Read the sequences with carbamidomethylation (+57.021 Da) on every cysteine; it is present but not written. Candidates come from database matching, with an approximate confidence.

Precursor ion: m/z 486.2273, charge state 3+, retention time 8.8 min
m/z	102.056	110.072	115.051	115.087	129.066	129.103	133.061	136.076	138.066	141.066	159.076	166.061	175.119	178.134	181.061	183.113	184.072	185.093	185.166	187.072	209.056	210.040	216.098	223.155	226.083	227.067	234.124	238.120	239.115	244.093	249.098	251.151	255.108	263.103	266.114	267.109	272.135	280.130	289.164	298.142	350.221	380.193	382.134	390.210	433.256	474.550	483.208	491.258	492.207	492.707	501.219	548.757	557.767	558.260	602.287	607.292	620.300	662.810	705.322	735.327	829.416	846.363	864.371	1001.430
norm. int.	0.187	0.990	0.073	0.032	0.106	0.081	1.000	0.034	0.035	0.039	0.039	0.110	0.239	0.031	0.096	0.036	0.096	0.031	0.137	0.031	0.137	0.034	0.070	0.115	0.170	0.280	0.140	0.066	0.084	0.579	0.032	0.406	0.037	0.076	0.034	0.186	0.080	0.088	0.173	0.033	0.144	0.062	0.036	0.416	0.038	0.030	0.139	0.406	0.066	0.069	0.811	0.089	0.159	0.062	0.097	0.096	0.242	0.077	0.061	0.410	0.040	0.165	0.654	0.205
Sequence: DQVLHEDETTNR [99%]
Modified residues: none | Elemental formula: C58H93N19O25 | Monoisotopic mass: 1455.6590 Da | Backbone bonds with an ion: 9 of 11 | Measured neutral mass: 1455.660 Da
Fragment matches:
102.056: E immonium
110.072: H immonium
175.119: y(1)
216.098: a(2)
223.155: int. LH-CO
226.083: b(2)-H2O
227.067: b(2)-NH3
239.115: int. HE-CO
244.093: b(2)
249.098: int. HE-H2O
251.151: int. LH
267.109: int. HE
272.135: y(2)-NH3
289.164: y(2)
350.221: int. VLH
380.193: int. LHE
382.134: int. HED
390.210: y(3)
491.258: y(4)
492.707: y(8)-NH3^2
501.219: y(8)^2
548.757: y(9)-H2O^2
602.287: y(5)-H2O
607.292: y(10)^2
620.300: y(5)
662.810: y(11)-NH3^2
705.322: b(6)-NH3
735.327: y(6)
846.363: y(7)-H2O
864.371: y(7)
1001.430: y(8)

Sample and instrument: The sample comes from Homo sapiens. Recorded for this sample: run type: fraction series; material: post-mortem brain tissue; clinical group: dementia; fraction: ERLIC fraction 13. The technique used to fragment the peptides was HCD.